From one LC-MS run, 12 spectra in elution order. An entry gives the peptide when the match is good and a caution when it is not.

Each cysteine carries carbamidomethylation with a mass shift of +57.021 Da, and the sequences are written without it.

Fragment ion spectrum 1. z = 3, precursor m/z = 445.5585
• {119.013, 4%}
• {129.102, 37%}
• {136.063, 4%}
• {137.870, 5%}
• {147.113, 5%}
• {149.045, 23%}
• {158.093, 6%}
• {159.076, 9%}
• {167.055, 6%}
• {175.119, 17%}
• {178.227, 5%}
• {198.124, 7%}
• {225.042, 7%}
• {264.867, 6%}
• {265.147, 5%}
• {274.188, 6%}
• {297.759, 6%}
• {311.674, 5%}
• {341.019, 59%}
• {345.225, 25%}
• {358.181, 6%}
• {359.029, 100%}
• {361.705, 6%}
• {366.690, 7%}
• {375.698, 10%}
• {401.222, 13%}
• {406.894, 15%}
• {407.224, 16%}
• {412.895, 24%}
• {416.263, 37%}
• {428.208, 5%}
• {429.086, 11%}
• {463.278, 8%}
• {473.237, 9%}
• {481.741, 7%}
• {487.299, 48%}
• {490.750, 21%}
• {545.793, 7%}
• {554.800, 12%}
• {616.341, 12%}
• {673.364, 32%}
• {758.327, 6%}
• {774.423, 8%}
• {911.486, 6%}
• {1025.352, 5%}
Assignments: y1 +R 175.119, y2 +V 274.188, y3 +A 345.225, y4 +A 416.263, y5 +A 487.299, y6 +E 616.341, y7 +G 673.364, b2++ +KK 129.102, y1-NH3 158.093, y10-H3PO4++ 490.750, y11-H3PO4++ 554.800, b4-H3PO4 463.278, b7-H3PO4++ 375.698, p-H3PO4+++ 412.895, int(TG) 159.076
Peptide: KKS[Phospho]HTGEAAAVR (fairly high); or KKSHT[Phospho]GEAAAVR (very low)
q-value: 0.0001 | Protein match: Bcl-2-like protein 13 (Bcl2l13, P59017)

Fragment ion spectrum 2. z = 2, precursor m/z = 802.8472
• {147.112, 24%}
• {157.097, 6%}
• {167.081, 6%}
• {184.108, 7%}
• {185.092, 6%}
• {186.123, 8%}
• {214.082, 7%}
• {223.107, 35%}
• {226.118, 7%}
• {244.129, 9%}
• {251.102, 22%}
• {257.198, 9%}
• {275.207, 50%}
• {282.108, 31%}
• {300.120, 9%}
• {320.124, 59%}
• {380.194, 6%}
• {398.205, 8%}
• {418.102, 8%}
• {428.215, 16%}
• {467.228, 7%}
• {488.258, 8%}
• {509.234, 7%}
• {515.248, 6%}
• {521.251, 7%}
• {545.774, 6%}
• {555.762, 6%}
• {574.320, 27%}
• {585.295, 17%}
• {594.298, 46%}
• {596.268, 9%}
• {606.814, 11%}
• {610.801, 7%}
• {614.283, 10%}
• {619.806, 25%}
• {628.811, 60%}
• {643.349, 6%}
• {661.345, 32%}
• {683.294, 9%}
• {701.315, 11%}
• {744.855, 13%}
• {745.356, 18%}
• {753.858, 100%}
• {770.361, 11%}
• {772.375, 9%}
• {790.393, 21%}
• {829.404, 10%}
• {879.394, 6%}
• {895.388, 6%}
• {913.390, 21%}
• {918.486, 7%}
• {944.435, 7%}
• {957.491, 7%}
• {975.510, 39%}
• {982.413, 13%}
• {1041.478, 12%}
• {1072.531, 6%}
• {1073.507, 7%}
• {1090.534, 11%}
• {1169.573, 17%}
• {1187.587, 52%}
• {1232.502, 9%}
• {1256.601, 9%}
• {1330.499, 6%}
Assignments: y1 +K 147.112, y2 +K 275.207, y5 +PSD 574.320, y6 +S 661.345, y7 +E 790.393, y8 +K 918.486, y9 +G 975.510, y9++ 488.258, y10 +D 1090.534, y10++ 545.774, y11 +P 1187.587, y11++ 594.298, b2 +SY 251.102, b3 +S[Phospho] 418.102, b12 1330.499, y2-H2O 257.198, y6-H2O 643.349, y7-H2O 772.375, y9-H2O 957.491, y10-H2O 1072.531, y10-NH3 1073.507, y11-H2O 1169.573, y11-H2O++ 585.295, y12-H3PO4 1256.601, y12-H3PO4++ 628.811, b3-H3PO4 320.124, b12-H3PO4 1232.502, a2 223.107, p-H3PO4++ 753.858, int(SP-CO) 157.097, int(SP-H2O) 167.081, int(SP) 185.092, int(GK) 186.123, int(DK) 244.129, int(PSD-H2O) 282.108, int(PSD) 300.120, int(PDGK) 398.205, int(PSDK) 428.215
Peptide: SYS[Phospho]PDGKESPSDKK (high)

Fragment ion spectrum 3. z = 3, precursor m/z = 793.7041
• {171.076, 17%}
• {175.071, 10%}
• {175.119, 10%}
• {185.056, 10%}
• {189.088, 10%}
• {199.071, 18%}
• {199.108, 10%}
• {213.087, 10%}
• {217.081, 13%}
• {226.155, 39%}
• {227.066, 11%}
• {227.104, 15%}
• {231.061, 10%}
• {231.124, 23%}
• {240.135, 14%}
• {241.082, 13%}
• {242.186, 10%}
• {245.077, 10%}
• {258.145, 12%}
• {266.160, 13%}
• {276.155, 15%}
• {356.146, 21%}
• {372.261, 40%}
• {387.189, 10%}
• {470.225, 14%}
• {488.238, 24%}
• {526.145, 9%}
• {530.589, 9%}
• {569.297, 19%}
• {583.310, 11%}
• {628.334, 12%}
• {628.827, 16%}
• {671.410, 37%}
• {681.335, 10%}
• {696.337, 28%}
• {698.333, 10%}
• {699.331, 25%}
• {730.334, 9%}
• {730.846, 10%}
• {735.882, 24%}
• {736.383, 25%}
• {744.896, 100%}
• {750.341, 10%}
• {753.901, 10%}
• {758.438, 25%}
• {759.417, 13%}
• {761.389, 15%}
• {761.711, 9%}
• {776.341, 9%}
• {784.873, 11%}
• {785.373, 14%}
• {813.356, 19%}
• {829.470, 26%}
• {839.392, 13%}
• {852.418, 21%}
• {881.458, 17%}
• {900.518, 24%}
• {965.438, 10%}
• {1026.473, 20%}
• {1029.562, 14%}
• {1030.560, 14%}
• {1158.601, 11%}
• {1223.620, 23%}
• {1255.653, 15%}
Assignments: y3 +PKK 372.261, y6 +PTT 671.410, y7 +S 758.438, y8 +A 829.470, y9 +A 900.518, y10 +E 1029.562, y11 +E 1158.601, y12 +P 1255.653, y12++ 628.334, y14++ +S[Phospho]E 776.341, b2 +SS 175.071, b10-H3PO4 1026.473, int(EPE) 356.146, int(KEE) 387.189, int(PKEEV) 583.310, y10 isotope 1030.560
Peptide: SSPKEEVAS[Phospho]EPEEAASPTTPKK (medium); or SS[Phospho]PKEEVASEPEEAASPTTPKK (very low); or S[Phospho]SPKEEVASEPEEAASPTTPKK (very low)
Protein match: Nucleolar protein 56 (Nop56, Q9D6Z1)

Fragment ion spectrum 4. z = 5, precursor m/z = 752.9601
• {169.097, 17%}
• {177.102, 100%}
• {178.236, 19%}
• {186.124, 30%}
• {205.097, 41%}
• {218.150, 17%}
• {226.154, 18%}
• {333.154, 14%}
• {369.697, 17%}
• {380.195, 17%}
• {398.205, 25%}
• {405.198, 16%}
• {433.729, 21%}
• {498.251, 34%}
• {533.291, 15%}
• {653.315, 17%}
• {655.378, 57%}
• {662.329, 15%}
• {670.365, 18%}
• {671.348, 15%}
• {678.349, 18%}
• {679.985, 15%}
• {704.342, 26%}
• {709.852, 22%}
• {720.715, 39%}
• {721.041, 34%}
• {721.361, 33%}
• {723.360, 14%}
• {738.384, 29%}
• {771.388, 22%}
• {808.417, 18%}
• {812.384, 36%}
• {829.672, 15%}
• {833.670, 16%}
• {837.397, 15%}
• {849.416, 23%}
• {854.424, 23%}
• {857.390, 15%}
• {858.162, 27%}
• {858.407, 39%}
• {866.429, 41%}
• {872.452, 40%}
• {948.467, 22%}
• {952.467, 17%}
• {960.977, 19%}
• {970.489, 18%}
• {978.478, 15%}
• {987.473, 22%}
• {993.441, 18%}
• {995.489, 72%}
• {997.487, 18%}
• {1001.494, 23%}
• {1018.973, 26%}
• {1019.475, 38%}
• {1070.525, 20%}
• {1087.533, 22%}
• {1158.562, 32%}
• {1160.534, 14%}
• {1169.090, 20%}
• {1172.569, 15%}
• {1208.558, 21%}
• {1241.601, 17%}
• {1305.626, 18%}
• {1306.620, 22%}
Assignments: y3 +EEK 405.198, y4 +K 533.291, y5 +H 670.365, y6 +T 771.388, y7 +T 872.452, y9 +SQ 1087.533, y10 +A 1158.562, y11 +M[Oxidation] 1305.626, y11++ 653.315, y12++ +I 709.852, y18++ 1018.973, b2 +GF 205.097, b3 +Q 333.154, b10 1070.525, y21-NH3++ 1160.534, y22-H2O++ 1208.558, b8-NH3 854.424, b13-NH3++ 704.342, a2 177.102, int(PTAQ) 398.205, y18++ isotope 1019.475, y11 isotope 1306.620
Peptide: GFQPSRPTAQQEPDGKPASS[Phospho]PVIM[Oxidation]ASQTTHKEEK (medium); or GFQPSRPTAQQEPDGKPAS[Phospho]SPVIM[Oxidation]ASQTTHKEEK (very low)
Protein match: Coatomer subunit beta' (Copb2, O55029)

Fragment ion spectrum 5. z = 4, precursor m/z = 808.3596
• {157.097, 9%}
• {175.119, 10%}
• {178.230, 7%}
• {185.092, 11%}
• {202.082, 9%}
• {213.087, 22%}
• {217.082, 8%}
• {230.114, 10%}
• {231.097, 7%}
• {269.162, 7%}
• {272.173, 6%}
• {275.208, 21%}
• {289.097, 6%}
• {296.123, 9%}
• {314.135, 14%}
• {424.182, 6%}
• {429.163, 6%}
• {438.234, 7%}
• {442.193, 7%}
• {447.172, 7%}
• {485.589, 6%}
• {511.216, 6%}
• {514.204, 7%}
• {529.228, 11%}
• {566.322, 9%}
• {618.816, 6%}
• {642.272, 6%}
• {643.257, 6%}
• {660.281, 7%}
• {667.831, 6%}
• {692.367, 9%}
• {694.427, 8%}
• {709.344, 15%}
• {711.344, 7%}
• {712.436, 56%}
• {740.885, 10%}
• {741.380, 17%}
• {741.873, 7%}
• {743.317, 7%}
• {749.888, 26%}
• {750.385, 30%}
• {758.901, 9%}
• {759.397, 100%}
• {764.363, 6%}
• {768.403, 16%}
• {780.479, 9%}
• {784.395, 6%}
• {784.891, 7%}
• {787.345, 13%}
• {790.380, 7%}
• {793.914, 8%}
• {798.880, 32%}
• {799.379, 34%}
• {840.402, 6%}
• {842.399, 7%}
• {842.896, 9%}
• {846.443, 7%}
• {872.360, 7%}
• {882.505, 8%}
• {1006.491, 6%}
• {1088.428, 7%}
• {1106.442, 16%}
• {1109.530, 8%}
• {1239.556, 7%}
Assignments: y2 +KK 275.208, y6 712.436, y14++ 798.880, y15++ +S 842.399, b3 +GGS 202.082, b7 660.281, b11 1106.442, y6-H2O 694.427, y8-H3PO4 882.505, y14-H3PO4++ 749.888, b6-H2O 514.204, b7-H2O 642.272, b7-NH3 643.257, b8-H2O 743.317, b9-H2O 872.360, b11-H2O 1088.428, int(GAT) 230.114, int(TDP-H2O) 296.123, int(TDP) 314.135, int(TDPD) 429.163, int(PPKD) 438.234, int(PDTQ) 442.193, int(TETD) 447.172, int(PDTQS) 529.228, y14-H3PO4++ isotope 750.385, y14++ isotope 799.379, y15++ isotope 842.896
Peptide: GGSLGCQTETDPDTQSPPYMGATS[Phospho]PPKDKK (medium); or GGSLGCQTETDPDTQSPPYMGAT[Phospho]SPPKDKK (very low); or GGSLGCQTETDPDTQSPPY[Phospho]MGATSPPKDKK (very low)
Protein match: Protein piccolo (Pclo, Q9QYX7)

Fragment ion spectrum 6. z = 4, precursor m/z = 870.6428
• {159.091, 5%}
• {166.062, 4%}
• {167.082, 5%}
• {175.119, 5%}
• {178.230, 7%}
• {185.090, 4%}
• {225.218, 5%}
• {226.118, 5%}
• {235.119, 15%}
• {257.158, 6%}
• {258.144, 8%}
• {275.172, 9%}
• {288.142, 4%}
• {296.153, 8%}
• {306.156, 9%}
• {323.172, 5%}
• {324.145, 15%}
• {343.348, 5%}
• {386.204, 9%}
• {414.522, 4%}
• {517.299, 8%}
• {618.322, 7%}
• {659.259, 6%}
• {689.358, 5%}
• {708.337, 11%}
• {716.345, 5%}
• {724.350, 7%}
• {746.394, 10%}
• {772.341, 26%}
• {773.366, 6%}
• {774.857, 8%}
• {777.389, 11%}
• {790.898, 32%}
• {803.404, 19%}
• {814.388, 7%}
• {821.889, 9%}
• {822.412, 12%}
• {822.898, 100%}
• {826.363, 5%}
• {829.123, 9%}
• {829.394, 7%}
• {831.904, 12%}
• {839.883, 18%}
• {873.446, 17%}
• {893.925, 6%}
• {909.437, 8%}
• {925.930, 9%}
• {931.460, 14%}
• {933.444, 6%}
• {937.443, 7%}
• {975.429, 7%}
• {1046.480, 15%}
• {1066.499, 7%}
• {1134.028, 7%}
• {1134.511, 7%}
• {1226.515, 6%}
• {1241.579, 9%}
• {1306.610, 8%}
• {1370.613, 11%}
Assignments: y1 +R 175.119, y6 618.322, y7 +A 689.358, y9 +GG 803.404, y10 +Q 931.460, y11 +D 1046.480, b3 +APH 306.156, y18-H3PO4++ 925.930, immonium W 159.091
Peptide: APHWTSASLTEAAAHPHS[Phospho]PEM[Oxidation]KDQGGAGEGLSR (medium); or APHWTS[Phospho]ASLTEAAAHPHSPEM[Oxidation]KDQGGAGEGLSR (very low)

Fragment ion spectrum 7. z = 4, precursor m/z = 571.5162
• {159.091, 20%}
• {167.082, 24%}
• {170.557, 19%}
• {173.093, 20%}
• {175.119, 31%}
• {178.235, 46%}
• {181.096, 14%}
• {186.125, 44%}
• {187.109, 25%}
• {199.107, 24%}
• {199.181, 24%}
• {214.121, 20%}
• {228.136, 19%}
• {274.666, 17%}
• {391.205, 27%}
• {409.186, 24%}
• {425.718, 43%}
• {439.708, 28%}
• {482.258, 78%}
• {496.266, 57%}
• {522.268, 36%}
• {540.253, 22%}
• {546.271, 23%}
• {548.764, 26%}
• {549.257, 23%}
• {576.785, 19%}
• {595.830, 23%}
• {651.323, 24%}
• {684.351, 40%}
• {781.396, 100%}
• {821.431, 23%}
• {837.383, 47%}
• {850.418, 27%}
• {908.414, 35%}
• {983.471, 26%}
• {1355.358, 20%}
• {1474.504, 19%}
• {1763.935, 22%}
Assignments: y1 +R 175.119, y4 +PHS 496.266, y6 +ST 684.351, y7 +P 781.396, y7++ 391.205, b4 409.186, b5 +L 522.268, b6 +E 651.323, b8 +EG 837.383, b9 +A 908.414, y8-H3PO4 850.418, y8-H3PO4++ 425.718, y9-H3PO4++ 482.258, y12-H3PO4++ 595.830, a2 187.109, int(TP) 199.107, int(GGL) 228.136
Peptide: DVGHLEEGASGGLLS[Phospho]PSTPHSR (fairly high)
Protein match: 182 kDa tankyrase-1-binding protein (Tnks1bp1, P58871)

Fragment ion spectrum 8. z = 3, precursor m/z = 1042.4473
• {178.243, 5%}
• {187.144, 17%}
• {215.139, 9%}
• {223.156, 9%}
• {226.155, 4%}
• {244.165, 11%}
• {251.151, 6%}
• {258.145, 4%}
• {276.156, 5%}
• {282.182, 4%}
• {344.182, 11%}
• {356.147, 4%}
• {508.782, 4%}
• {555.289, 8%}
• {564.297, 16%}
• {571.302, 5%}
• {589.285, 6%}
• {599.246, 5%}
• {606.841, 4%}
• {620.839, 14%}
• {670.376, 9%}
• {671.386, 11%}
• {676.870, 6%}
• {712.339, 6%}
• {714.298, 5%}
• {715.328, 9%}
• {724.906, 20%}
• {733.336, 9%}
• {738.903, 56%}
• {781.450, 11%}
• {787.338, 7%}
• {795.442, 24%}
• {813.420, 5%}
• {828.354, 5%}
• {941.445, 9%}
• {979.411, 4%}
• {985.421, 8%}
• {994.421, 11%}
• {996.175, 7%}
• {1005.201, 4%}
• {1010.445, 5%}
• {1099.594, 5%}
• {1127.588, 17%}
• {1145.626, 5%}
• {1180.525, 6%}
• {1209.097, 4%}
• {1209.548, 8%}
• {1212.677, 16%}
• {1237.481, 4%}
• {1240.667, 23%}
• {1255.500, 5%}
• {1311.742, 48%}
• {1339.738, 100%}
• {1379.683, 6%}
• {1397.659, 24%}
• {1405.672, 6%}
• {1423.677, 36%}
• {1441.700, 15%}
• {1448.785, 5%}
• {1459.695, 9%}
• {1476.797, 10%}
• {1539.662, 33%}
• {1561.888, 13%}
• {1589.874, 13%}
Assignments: y2 +EK 276.156, y5 +PTD 589.285, b2 +TL 215.139, b3 +E 344.182, b11 1127.588, y2-H2O 258.145, y10-H3PO4 1209.548, a2 187.144, a11 1099.594
Peptide: TLEVVSPSQSVTGSAGHT[Phospho]PYYQS[Phospho]PTDEK (low); or TLEVVS[Phospho]PSQSVTGSAGHTPYYQS[Phospho]PTDEK (very low); or TLEVVS[Phospho]PSQSVTGS[Phospho]AGHTPYYQSPTDEK (very low)

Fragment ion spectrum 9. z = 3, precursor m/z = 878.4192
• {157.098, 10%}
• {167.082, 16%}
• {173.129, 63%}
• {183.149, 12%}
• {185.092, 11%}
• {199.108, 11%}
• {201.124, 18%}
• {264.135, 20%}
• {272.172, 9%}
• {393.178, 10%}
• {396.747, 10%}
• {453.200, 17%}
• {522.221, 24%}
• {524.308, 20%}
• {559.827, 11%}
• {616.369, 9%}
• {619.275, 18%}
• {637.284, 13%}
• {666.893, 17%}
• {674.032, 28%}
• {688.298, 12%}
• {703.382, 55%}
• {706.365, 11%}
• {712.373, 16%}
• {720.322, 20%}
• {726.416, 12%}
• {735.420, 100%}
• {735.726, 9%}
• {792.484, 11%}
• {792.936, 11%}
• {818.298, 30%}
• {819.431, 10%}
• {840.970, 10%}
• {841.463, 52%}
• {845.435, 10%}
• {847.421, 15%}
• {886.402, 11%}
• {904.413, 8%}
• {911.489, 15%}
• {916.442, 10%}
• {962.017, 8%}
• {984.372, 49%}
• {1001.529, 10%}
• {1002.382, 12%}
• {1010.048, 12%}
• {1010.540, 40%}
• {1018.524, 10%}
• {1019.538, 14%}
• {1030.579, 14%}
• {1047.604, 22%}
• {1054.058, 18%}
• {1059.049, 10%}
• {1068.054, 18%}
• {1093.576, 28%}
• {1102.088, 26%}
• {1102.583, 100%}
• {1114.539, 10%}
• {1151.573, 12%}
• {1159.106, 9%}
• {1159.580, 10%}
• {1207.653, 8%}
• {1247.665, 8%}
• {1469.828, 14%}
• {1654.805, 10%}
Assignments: y6 703.382, y9 +DSI 1018.524, y11 +TK 1247.665, b2 +SL 201.124, b9 847.421, b10-H2O 916.442, a2 173.129
Peptide: SLSGSTNTVSS[Phospho]EGVTKDSIPCLSVK (very low); or SLSGSTNTVS[Phospho]SEGVTKDSIPCLSVK (very low); or SLSGS[Phospho]TNTVSSEGVTKDSIPCLSVK (very low); or SLS[Phospho]GSTNTVSSEGVTKDSIPCLSVK (very low)

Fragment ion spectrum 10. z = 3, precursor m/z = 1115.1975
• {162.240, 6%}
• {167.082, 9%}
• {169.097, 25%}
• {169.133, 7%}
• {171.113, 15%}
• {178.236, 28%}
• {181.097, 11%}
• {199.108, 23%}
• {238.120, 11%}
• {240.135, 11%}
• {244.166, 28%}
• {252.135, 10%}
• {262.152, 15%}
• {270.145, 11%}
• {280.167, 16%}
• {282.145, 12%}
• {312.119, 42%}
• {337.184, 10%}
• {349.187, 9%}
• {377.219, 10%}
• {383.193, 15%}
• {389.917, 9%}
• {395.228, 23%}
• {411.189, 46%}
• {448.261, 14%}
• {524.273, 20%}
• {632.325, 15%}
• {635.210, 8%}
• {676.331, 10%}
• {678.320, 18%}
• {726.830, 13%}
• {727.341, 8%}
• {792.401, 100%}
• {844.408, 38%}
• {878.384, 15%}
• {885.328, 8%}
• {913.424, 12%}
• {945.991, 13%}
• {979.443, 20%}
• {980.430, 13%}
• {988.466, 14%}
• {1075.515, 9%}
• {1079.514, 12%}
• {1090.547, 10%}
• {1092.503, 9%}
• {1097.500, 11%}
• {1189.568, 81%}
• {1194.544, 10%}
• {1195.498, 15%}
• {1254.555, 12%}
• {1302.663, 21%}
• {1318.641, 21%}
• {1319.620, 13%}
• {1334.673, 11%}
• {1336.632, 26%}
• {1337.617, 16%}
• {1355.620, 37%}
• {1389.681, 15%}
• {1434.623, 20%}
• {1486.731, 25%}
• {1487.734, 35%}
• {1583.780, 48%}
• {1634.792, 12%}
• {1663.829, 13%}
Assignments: y2 +SR 262.152, y7++ 411.189, y8 +G 878.384, y9 +T 979.443, y10 +L 1092.503, y11 +P 1189.568, y12 +L 1302.663, y13 +S 1389.681, y14 +P 1486.731, y15 +P 1583.780, y15++ 792.401, y18++ +PPL 945.991, b2 +TP 199.108, b3 +A 270.145, b10 988.466, b2-H2O 181.097, b3-H2O 252.135, b14-H3PO4 1355.620, b14-H3PO4++ 678.320, b15-H3PO4++ 726.830, a2 171.113, int(PA) 169.097, int(PPS) 282.145, int(LPPS) 395.228, y14 isotope 1487.734
Peptide: TPASSSETARPSNS[Phospho]PPLPPSLPLTGTAEEESR (low); or TPASSSETARPS[Phospho]NSPPLPPSLPLTGTAEEESR (very low)
Protein match: Echinoderm microtubule-associated protein-like 4 (Eml4, Q3UMY5)

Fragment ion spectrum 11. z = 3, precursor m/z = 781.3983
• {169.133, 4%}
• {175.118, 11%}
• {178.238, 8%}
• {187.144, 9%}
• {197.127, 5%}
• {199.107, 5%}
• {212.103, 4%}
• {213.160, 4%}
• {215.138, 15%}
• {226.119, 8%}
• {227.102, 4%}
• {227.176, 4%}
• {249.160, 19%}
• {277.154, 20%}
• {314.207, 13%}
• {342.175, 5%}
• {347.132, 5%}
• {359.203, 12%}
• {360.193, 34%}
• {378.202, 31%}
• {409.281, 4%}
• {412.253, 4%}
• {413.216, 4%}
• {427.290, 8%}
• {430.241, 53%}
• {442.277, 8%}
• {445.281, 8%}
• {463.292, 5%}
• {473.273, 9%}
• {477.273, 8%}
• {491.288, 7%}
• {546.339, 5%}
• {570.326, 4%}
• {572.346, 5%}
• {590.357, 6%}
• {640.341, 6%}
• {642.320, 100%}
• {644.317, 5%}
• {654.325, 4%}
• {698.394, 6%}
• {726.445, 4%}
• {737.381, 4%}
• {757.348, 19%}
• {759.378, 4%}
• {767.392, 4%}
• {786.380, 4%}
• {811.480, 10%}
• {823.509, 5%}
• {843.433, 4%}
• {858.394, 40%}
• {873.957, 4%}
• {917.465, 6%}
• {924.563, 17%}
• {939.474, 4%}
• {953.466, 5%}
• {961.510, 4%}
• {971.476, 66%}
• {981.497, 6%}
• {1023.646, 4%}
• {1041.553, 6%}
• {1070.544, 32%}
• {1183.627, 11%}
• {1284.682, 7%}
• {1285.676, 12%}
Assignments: y1 +R 175.118, y4 +PLG 442.277, y5 +Q 570.326, y6 +Q 698.394, y7 +L 811.480, y8 +L 924.563, y9 +V 1023.646, y5-NH3++ 277.154
Peptide: VASIQS[Phospho]EPGQQNVLLQQPLGR (low); or VAS[Phospho]IQSEPGQQNVLLQQPLGR (very low)
Protein match: Protein unc-80 homolog (Unc80, Q8BLN6)
Probable co-eluting peptide: LYTLVLTDPDAPSR (2+, m/z 780.92): y3 359.203, b3 378.202, y4 430.241, b4 491.288, b5 590.357, y6 642.320, y7 757.348, y8 858.394, y9 971.476, y10 1070.544, y11 1183.627, y12 1284.682

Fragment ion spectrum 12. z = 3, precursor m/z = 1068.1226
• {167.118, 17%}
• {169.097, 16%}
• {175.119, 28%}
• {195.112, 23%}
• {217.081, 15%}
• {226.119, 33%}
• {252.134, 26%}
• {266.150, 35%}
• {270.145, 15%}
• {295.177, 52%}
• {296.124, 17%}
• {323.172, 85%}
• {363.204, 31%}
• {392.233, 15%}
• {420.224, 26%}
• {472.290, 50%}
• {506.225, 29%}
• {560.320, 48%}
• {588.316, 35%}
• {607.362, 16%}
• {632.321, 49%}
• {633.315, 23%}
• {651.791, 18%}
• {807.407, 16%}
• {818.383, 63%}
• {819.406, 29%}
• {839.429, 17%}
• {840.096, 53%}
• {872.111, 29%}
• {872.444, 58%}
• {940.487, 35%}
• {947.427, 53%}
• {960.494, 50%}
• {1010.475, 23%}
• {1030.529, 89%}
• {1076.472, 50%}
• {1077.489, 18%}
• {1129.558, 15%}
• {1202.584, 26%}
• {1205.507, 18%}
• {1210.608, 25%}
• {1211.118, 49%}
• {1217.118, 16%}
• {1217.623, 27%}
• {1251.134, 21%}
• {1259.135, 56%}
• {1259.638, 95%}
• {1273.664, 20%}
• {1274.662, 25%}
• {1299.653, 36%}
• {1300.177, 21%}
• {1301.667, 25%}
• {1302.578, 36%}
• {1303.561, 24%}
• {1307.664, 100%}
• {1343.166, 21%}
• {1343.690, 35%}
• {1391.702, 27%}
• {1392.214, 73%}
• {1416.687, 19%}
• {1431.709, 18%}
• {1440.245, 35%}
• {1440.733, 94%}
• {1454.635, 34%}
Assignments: y1 +R 175.119, y4 +PLS 472.290, y5 +C 632.321, y7 +GE 818.383, y8 +E 947.427, y9 +E 1076.472, y10 +E 1205.507, y11 +P 1302.578, y11++ 651.791, b3-H2O 270.145
Peptide: ISSESFSSLSSDYLETS[Phospho]PEEEGECPLSR (very low); or ISS[Phospho]ESFSSLSSDYLETSPEEEGECPLSR (very low); or IS[Phospho]SESFSSLSSDYLETSPEEEGECPLSR (very low); or ISSES[Phospho]FSSLSSDYLETSPEEEGECPLSR (very low)

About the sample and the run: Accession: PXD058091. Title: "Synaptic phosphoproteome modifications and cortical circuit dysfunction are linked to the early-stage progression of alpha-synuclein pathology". The sample is from Mus musculus. The protein sample was treated with trypsin for digestion. Acquisition: HCD on Orbitrap Fusion Lumos.